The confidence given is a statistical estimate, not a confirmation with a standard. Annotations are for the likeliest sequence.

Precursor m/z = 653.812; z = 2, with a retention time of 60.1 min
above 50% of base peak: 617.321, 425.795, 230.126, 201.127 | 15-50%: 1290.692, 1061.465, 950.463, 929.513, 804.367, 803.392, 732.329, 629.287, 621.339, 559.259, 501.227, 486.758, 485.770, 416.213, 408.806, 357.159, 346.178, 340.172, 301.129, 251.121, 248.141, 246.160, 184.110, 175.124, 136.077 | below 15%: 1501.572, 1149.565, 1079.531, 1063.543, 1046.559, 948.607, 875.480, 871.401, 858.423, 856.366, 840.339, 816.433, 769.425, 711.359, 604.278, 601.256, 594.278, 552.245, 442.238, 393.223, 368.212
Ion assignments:
ion	m/z
y1 +R	175.12
y2 +A	246.16
y5 +GQW	617.32
y7 +AD	803.39
y8 +F	950.46
b9	1061.47
a2	201.13
Assignment: DLQFADGQWAR
Estimated confidence: high
Other contenders: n/a
Modified residues: none; Formula: C58H83N17O18; Calculated monoisotopic mass: 1305.6102 Da; Intensity explained: 27%; Bonds covered: 5 of 10; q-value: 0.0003; From protein: 2-keto-4-pentenoate hydratase/2-oxohepta-3-ene-1,7-dioic acid hydratase (Catechol pathway) (Cgl1290, Q8NQY2); Precursor neutral mass: 1305.609 Da; Residues the ladder does not order: D1-Q3, A5-D6, G7-W9

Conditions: Taxon: Corynebacterium glutamicum ATCC 13032. Experimental condition: strain: ATCC 13032; genotype: wild type; material: cells; medium: glucose minimal medium; time: late exponential phase; treatment: regular iron; dose: 36 µM iron. Cleaved with trypsin. The spectra were recorded on TripleTOF 6600.